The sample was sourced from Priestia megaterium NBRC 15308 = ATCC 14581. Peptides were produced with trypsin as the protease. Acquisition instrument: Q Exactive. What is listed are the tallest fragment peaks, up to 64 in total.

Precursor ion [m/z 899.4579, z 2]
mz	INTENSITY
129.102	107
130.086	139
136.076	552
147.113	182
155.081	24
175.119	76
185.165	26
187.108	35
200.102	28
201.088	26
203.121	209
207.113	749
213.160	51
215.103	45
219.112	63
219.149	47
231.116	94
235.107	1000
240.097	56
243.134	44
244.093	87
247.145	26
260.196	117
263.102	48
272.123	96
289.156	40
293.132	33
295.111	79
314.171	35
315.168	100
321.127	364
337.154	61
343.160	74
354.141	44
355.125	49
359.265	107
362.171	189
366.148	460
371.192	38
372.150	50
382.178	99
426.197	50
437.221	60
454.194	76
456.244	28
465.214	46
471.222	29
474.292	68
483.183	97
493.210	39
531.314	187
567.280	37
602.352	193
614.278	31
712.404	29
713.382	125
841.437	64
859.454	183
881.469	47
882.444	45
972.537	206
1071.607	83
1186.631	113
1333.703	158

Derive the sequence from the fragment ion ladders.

The precursor sits at m/z 899.4579 with charge 2+, so the neutral mass is 1796.901 Da.

We read the y series from the C-terminus, starting from water plus a proton (19.018):
y1 147.113: +128.095 = K
y2 260.196: +113.083 = L/I
y3 359.265: +99.069 = V
y4 474.292: +115.027 = D
y5 531.314: +57.022 = G
y6 602.352: +71.038 = A
y8 859.454: +257.102 = maybe A + W, or E + Q; order not shown
y9 972.537: +113.083 = L/I
y10 1071.607: +99.070 = V
y11 1186.631: +115.024 = D
y12 1333.703: +147.072 = F
From the final y ion to the whole peptide (MH+): 464.21 = a stretch that the mass alone does not identify

The b ions, taken from the N-terminus, build up from a proton (1.007):
b2 235.107: +234.100 = maybe A + Y, or F + S, or H + P; order not shown
b3 366.148: +131.041 = M
b4 465.214: +99.066 = V

Result: <234.100>MVFDVL<257.102>AGDVLK, incomplete where a mass is shown. Any L could be I.

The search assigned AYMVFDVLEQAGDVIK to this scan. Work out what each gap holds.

AY accounts for the 234.100 gap (calc. 234.100).
EQ accounts for the 257.102 gap (calc. 257.101).
Peptide mass: 1796.902 Da (calculated).

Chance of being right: 99%
Peak assignments: 129.102 = y1-H2O, 130.086 = y1-NH3, 136.076 = immonium Y, 147.113 = y1, 185.165 = internal VL-CO, 187.108 = internal DV-CO, 200.102 = internal QA, 203.121 = internal MV-CO, 207.113 = a2, 213.160 = internal VL, 215.103 = internal DV, 219.149 = internal VF-CO, 231.116 = internal MV, 235.107 = b2, 243.134 = internal LE, 244.093 = internal AGD, 247.145 = internal VF, 260.196 = y2, 263.102 = internal FD, 272.123 = internal GDV, 295.111 = internal YM, 343.160 = internal AGDV, 359.265 = y3, 362.171 = internal VFD, 366.148 = b3, 371.192 = internal LEQ, 372.150 = internal QAGD, 437.221 = a4, 465.214 = b4, 474.292 = y4, 493.210 = internal MVFD, 531.314 = y5, 602.352 = y6, 712.404 = y7-H2O, 713.382 = y7-NH3, 841.437 = y8-H2O, 859.454 = y8, 972.537 = y9, 1071.607 = y10, 1186.631 = y11, 1333.703 = y12